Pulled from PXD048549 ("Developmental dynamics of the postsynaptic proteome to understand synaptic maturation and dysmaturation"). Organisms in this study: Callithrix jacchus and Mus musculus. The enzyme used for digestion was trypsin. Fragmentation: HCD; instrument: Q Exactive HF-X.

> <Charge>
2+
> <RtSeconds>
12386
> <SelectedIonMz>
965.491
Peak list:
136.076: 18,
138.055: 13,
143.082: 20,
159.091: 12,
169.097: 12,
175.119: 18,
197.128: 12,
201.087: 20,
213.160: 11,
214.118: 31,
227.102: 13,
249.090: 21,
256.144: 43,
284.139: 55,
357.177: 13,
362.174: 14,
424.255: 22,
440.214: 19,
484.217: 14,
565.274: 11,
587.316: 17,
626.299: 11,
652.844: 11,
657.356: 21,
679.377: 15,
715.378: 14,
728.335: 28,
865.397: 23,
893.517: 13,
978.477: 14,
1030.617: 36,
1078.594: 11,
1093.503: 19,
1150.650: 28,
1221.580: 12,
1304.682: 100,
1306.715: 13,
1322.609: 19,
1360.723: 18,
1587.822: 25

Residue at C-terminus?
Lysine, written K.

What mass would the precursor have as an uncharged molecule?
The neutral mass is 1928.967 Da, from (m/z − 1.00728) × 2.

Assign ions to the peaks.
679.377 = y5, 893.517 = y7, 1078.594 = y9, 1304.682 = y11, 652.844 = y11^2, 1587.822 = y13, 143.082 = b2, 214.118 = b3, 440.214 = b5, 626.299 = b6, 484.217 = internal-AEPW, 136.076 = imm. Y, 159.091 = imm. W

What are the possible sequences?
AAAEPWPENATLYQQLK (confidence 99%)

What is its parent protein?
Metaxin-2 (MTX2, U3ECU0, Callithrix jacchus), residues 13 to 29.

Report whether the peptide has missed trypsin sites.
Missed sites: 0.

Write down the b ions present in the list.
b2, b3, b5 and b6.

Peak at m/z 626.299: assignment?
The identity of the m/z 626.299 peak is b6: the first 6 residues (AAAEPW), charge 1+.